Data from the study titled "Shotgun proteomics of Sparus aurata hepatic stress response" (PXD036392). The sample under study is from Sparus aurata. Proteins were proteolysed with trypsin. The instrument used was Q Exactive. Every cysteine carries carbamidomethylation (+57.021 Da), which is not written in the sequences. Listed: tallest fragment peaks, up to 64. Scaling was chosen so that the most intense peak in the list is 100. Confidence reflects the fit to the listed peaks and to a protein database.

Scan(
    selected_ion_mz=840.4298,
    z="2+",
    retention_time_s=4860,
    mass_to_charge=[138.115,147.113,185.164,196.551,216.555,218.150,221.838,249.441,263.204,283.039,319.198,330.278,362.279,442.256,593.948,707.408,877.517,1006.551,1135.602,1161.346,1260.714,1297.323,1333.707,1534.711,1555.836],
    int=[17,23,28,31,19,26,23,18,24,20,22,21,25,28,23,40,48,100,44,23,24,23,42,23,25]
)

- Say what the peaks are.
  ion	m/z
y1	147.113
y2	218.150
y3	319.198
y6	707.408
y8	877.517
y9	1006.551
y10	1135.602
y12	1333.707

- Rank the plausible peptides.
  STTGPTEEGLFLQTAK, very high, 99%